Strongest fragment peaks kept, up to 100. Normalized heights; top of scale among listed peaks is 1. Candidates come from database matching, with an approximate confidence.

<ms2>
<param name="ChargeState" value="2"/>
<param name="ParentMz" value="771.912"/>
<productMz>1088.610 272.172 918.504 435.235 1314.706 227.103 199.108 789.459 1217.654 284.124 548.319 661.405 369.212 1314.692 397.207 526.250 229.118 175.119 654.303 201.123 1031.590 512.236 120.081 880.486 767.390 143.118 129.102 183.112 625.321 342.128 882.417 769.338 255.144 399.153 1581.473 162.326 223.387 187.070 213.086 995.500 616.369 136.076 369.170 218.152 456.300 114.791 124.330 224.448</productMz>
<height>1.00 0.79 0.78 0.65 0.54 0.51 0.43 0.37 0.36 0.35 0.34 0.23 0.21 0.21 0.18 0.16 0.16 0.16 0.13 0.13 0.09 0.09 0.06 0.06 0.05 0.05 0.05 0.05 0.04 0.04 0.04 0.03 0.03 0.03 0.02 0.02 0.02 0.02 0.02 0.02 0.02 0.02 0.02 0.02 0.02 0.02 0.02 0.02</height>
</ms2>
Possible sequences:
- IDPEGLEQILYPR, 99%
Mods: none
Molecular formula: C70H111N17O22
Monoisotopic mass: 1541.8090 Da
Bond coverage: 11 of 12
Protein match: pyruvate, phosphate dikinase (ppdK, A0A060HQ59)
Species: Nitrososphaera viennensis
Residues the ladder does not order: I1-D2
Ion assignments: 136.076 = Y immonium, 175.119 = y_1, 187.070 = int. EG, 199.108 = int. PE-CO, 201.123 = a_2, 213.086 = int. DP, 227.103 = int. PE, 229.118 = b_2, 255.144 = y_2-NH3, 272.172 = y_2, 284.124 = int. PEG, 342.128 = int. DPE, 397.207 = int. PEGL, 399.153 = int. DPEG, 435.235 = y_3, 512.236 = b_5, 526.250 = int. PEGLE, 548.319 = y_4, 625.321 = b_6, 661.405 = y_5, 789.459 = y_6, 882.417 = b_8, 918.504 = y_7, 995.500 = b_9, 1031.590 = y_8, 1088.610 = y_9, 1217.654 = y_10, 1314.706 = y_11

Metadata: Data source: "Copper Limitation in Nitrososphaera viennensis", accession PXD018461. Organism: Nitrososphaera viennensis EN76. Digested with trypsin. The instrument in this experiment was Q Exactive Plus. Multiply charged fragments may be listed at their singly charged m/z, since the data were charge-deconvoluted.